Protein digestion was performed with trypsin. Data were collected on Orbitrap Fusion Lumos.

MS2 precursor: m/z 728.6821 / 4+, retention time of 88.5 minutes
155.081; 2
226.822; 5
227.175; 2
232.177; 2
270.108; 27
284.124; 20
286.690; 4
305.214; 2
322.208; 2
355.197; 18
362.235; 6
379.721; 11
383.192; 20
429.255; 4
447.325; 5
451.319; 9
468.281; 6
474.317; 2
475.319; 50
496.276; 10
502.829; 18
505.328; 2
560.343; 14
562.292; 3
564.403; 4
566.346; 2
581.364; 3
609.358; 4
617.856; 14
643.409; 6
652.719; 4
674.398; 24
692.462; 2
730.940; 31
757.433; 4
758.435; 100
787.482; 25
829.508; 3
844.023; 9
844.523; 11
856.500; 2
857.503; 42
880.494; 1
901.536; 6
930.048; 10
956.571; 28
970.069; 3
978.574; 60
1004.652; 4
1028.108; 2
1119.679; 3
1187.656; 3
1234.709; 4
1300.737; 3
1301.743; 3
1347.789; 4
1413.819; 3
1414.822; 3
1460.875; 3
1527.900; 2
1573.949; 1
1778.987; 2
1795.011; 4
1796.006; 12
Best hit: (+304.21)-GLPADVVPGDILLLDDGRVQLK(+304.21)
How sure: confident, 99%
Mods: a TMTpro tag on the N-terminus and a TMTpro tag on K22; Formula: C119[13C]14H225N29[15N]4O38; Bond coverage: 19 of 21; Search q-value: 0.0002; Precursor neutral mass: 2910.699 Da; Residues the ladder does not order: P3-A4, R18-V19
Peaks accounted for:
155.081: internal PG
227.175: internal IL
270.108: internal PGD
284.124: internal PAD
305.214: cleaved tag
362.235: b1
383.192: internal PADV
447.325: a2
451.319: y1
474.317: y5++
475.319: b2
496.276: internal PGDIL
502.829: y6++
560.343: y7++
564.403: y2
609.358: internal PGDILL
617.856: y8++
643.409: b4
652.719: y15+++
674.398: y9++
692.462: y3
730.940: y10++
758.435: b5
787.482: y11++
829.508: a6
844.023: y12++
844.523: y12++ isotope
857.503: b6
901.536: y13++
930.048: y14++
956.571: b7
970.069: y15-NH3++
978.574: y15++
1004.652: y6
1028.108: y16++
1119.679: y7
1234.709: y8
1347.789: y9
1460.875: y10
1573.949: y11